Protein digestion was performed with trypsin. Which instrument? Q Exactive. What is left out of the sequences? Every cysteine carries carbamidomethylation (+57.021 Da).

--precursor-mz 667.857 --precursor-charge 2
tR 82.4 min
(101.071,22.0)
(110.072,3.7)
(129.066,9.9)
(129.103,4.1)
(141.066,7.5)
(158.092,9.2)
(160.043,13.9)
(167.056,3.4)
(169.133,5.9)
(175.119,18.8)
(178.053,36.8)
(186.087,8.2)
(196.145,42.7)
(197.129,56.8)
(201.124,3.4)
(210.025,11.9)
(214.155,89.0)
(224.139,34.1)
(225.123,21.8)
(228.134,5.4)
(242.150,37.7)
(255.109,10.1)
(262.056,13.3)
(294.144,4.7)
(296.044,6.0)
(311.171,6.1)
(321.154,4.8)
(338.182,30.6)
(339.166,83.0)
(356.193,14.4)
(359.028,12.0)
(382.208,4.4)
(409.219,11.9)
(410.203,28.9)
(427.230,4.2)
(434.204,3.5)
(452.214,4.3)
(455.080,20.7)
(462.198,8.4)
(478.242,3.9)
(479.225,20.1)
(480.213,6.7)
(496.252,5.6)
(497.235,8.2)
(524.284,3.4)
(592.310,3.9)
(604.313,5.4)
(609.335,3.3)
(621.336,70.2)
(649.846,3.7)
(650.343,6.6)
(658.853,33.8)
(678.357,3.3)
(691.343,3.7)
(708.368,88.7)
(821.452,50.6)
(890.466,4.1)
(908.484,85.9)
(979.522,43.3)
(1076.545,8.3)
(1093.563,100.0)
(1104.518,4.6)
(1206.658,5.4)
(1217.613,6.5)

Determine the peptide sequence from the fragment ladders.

From precursor m/z 667.857 and charge 2+, the neutral mass comes to 1333.699 Da.

y series, C-terminal end first, starting from the mass of water plus a proton (19.018):
y1 175.119: +156.101 = R
y2 338.182: +163.063 = Y
y4 524.284: +186.102 = a gap consistent with S + V
y5 621.336: +97.052 = P
y6 708.368: +87.032 = S
y7 821.452: +113.084 = L/I
y8 908.484: +87.032 = S
y9 979.522: +71.038 = A
y10 1093.563: +114.041 = N
y11 1206.658: +113.095 = L/I
MH+ - last y ion: 128.05 = Q

b series read N-terminus first; origin at a proton (1.007):
b2 242.150: +241.143 = a gap consistent with L/I + Q
b3 356.193: +114.043 = N
b4 427.230: +71.037 = A

These steps get as far as QLNASLSP<186.102>YR, leaving the gaps open. Any L could be I.

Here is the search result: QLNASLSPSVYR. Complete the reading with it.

The gap of 186.102 is SV, calculated 186.100.
Whole peptide: calculated 1333.699 Da, measured 1333.699.

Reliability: secure, 99%
Interpreted peaks:
m/z 1093.563: y10
m/z 214.155: a2
m/z 708.368: y6
m/z 908.484: y8
m/z 339.166: b3-NH3
m/z 621.336: y5
m/z 821.452: y7
m/z 979.522: y9
m/z 242.150: b2
m/z 224.139: b2-H2O
m/z 658.853: prec-H2O++
m/z 338.182: y2
m/z 410.203: b4-NH3
m/z 101.071: a1
m/z 225.123: b2-NH3
m/z 175.119: y1
m/z 356.193: b3
m/z 409.219: b4-H2O
m/z 158.092: y1-NH3
m/z 1076.545: y10-NH3
m/z 497.235: b5-NH3
m/z 186.087: int(NA)
m/z 496.252: b5-H2O
m/z 1206.658: y11
m/z 604.313: y5-NH3
m/z 228.134: int(LN)
m/z 321.154: y2-NH3
m/z 427.230: b4
m/z 890.466: y8-H2O
m/z 691.343: y6-NH3
m/z 524.284: y4
m/z 201.124: int(SL)
m/z 609.335: b6-H2O